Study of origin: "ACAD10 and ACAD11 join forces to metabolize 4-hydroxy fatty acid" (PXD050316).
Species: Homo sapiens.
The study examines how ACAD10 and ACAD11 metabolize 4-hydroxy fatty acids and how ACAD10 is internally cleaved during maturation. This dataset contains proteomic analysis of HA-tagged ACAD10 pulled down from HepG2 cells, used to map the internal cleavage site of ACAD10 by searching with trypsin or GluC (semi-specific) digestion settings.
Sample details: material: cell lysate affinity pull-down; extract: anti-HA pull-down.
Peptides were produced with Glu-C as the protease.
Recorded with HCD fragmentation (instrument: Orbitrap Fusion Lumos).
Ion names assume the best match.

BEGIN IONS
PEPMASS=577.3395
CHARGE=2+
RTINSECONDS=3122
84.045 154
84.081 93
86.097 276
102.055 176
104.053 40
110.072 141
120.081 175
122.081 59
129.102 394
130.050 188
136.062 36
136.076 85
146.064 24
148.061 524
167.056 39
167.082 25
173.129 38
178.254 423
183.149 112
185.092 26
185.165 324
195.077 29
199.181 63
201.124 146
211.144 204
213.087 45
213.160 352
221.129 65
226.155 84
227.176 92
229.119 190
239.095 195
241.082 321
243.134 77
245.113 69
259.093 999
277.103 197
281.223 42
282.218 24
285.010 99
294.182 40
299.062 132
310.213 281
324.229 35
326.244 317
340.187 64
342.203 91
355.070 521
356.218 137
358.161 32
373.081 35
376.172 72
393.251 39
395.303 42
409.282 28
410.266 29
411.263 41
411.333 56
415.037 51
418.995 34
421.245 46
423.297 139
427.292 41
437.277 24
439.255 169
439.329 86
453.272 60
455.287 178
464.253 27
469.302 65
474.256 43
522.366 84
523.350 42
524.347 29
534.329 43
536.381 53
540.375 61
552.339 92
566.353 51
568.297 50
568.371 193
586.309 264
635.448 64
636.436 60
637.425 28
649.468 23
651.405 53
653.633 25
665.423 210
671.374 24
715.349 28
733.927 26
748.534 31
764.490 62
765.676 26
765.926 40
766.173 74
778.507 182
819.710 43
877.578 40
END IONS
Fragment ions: 148.061 [y1], 277.103 [y2], 376.172 [y3], 586.309 [y5], 715.349 [y6], 213.160 [b2], 326.244 [b3], 439.329 [b4], 568.371 [b5], 665.423 [b6], 778.507 [b7], 877.578 [b8], 130.050 [y1-H2O], 259.093 [y2-H2O], 358.161 [y3-H2O], 568.297 [y5-H2O], 185.165 [a2], 411.333 [a4], 540.375 [a5], 637.425 [a6], 310.213 [internal PLV], 340.187 [internal LEP], 342.203 [internal LVE], 356.218 [internal LLE], 439.255 [internal EPLV], 453.272 [internal LLEP], 455.287 [internal VLLE], 84.045 [imm. E-H2O], 86.097 [imm. L/I], 102.055 [imm. E]
Proposed peptide: LVLLEPLVEE
Chance of being right: 99%
PTMs: none; Calculated monoisotopic mass: 1152.6642 Da; Error: +0.2 ppm; Cleavages seen: 8 of 9; Organism: Homo sapiens; Precursor neutral mass: 1152.664 Da; Peptide ends: one end was not made by the enzyme